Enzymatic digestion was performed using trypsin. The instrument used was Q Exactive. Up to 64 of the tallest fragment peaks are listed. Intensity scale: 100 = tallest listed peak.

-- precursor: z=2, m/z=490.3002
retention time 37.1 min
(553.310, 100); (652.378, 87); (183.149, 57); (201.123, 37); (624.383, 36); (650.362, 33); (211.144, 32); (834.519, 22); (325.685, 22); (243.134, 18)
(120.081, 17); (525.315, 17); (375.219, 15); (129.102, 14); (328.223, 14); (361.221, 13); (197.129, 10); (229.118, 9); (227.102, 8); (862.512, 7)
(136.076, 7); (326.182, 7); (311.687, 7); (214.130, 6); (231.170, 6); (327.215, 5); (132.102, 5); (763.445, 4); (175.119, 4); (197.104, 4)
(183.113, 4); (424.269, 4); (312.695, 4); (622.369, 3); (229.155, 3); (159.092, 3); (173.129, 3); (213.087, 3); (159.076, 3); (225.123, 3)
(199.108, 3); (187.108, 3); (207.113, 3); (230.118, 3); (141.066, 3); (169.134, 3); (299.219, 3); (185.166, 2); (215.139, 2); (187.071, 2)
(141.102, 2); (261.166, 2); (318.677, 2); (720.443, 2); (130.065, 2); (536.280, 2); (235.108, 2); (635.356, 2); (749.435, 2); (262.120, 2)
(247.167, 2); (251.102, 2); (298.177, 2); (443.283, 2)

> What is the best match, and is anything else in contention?
GRLPEVPIV
Assignment confidence: very high
Not ruled out: none

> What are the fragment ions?
- b2-17, 197.104
- b2, 214.130
- y2, 231.170
- a3, 299.219
- b3, 327.215
- y3, 328.223
- b7(2+), 375.219
- b4, 424.269
- a5, 525.315
- b5-17, 536.280
- b5, 553.310
- a6, 624.383
- b6-17, 635.356
- b6, 652.378
- b7, 749.435
- a8, 834.519
- b8, 862.512

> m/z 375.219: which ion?
m/z 375.219 is assigned as b7(2+), that is, the first 7 residues (GRLPEVP), charge 2+.

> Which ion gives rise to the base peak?
The ion b5 accounts for m/z 553.310: the first 5 residues (GRLPE), charge 1+.

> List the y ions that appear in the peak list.
y2 and y3.